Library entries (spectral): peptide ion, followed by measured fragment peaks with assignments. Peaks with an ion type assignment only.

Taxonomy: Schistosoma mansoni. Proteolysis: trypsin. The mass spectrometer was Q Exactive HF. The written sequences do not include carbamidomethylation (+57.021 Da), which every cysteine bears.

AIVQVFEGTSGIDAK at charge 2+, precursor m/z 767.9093
```
[1024.490, 100] = y_10
[185.128, 57] = b_2
[228.134, 56] = internal VQ
[748.381, 52] = y_8
[1123.555, 44] = y_11
[157.133, 40] = a_2
[877.427, 29] = y_9
[120.081, 22] = Imm-F
[284.196, 22] = b_3
[333.176, 21] = y_3
[590.312, 20] = y_6
[412.255, 16] = b_4
[218.149, 15] = y_2
[1234.602, 14] = y_12-NH3
[859.413, 14] = y_9-H2O
[147.112, 13] = y_1
[691.359, 12] = y_7
[200.138, 12] = y_2-H2O
[129.102, 11] = y_1-H2O
[327.202, 11] = internal VQV
[503.282, 9] = y_5
[130.086, 7] = y_1-NH3
[277.117, 6] = internal FE
[341.218, 5] = internal IVQ
[511.323, 4] = b_5
[1251.627, 4] = y_12
[373.172, 4] = internal SGID
[446.260, 3] = y_4
```
Confidence in the match: secure, 99%

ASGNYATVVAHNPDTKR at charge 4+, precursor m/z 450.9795
```
[616.340, 100] = y_5
[730.382, 72] = y_6
[938.478, 64] = y_8
[867.443, 51] = y_7
[1037.546, 47] = y_9
[136.075, 32] = Imm-Y
[404.260, 27] = y_3
[175.119, 22] = y_1
[209.103, 17] = internal AH
[173.128, 17] = internal TV-CO
[252.109, 15] = internal HN
[201.123, 12] = internal TV
[131.081, 12] = a_2
[713.359, 11] = y_6-NH3
[493.205, 9] = b_5
[159.076, 8] = b_2
[422.215, 8] = internal VAHN
[619.336, 8] = y_11 2+
[127.049, 7] = internal SG-H2O
[145.061, 7] = internal SG
[323.146, 6] = internal AHN
[259.104, 6] = internal SGN
[335.135, 5] = internal GNY
[308.171, 5] = internal VAH
[300.192, 4] = internal TVV
[303.213, 3] = y_2
[330.141, 3] = b_4
[476.179, 3] = b_5-NH3
[599.316, 3] = y_5-NH3
[181.108, 3] = internal AH-CO
[198.087, 3] = b_3-H2O
[371.229, 3] = internal ATVV
[141.066, 2] = b_2-H2O
```
Confidence in the match: secure, 99%

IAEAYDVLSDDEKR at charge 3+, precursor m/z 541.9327
```
[86.097, 100] = Imm-L/I
[749.341, 27] = y_6
[862.423, 25] = y_7
[175.119, 21] = y_1
[136.076, 20] = Imm-Y
[157.133, 12] = a_2
[84.081, 8] = Imm-K-NH3
[102.055, 8] = Imm-E
[961.492, 7] = y_8
[303.213, 6] = y_2
[84.045, 6] = Imm-E-H2O
[432.256, 6] = y_3
[547.283, 6] = y_4
[185.128, 4] = b_2
```
Confidence in the match: secure, 99%

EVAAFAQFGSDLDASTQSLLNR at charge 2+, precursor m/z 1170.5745
```
[1476.721, 100] = y_14
[1623.791, 78] = y_15
[989.536, 40] = y_9
[1104.563, 26] = y_10
[1751.856, 21] = y_16
[1217.643, 20] = y_11
[175.118, 16] = y_1
[1822.875, 13] = y_17
[1419.698, 12] = y_13
[300.155, 11] = b_3
[1332.669, 10] = y_12
[371.193, 9] = b_4
[918.497, 9] = y_8
[571.288, 8] = b_6-H2O
[602.363, 8] = y_5
[282.144, 8] = b_3-H2O
[402.245, 7] = y_3
[289.161, 7] = y_2
[200.103, 7] = internal AQ
[353.182, 6] = b_4-H2O
[201.123, 6] = a_2
[290.150, 6] = internal AAF
[242.149, 6] = internal VAA
[831.463, 6] = y_7
[347.173, 5] = internal FAQ
[219.112, 5] = internal AF
[229.118, 3] = b_2
[191.117, 3] = internal AF-CO
```
Confidence in the match: secure, 99%